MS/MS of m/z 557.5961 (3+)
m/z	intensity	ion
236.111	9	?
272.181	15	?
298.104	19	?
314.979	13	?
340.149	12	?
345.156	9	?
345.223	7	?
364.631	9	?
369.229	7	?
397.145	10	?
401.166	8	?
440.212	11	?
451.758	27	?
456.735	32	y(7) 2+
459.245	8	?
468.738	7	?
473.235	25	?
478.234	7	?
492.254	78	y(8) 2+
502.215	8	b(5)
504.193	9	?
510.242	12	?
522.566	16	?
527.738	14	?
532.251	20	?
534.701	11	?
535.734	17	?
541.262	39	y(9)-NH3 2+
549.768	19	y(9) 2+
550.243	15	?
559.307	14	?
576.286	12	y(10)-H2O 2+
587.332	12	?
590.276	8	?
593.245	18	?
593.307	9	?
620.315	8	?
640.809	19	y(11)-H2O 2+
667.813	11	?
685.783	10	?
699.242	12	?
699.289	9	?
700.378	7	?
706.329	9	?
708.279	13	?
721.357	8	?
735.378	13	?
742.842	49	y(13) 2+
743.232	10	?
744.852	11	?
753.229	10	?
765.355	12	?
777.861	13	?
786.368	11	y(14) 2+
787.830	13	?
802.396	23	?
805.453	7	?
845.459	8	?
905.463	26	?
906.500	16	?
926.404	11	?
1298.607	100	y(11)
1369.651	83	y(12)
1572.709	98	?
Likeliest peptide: VSDAEADAYYASRPR, 99%
Mods: none
Calculated mass: 1669.7696 Da
Bonds covered: 8 of 14
From protein: Pyridoxine/pyridoxamine 5'-phosphate oxidase (pdxH, Q57EU9)
Taxon: Brucella abortus
Order not fixed by the main ion series: Y9-R15

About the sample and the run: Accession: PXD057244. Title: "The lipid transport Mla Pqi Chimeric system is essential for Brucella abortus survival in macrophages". The sample is from Brucella abortus. Experimental condition: material: cell lysate; extract: Strep-tag affinity pull-down of MpcA (MagStrep XT beads). Proteolysis: trypsin. Run on timsTOF Pro.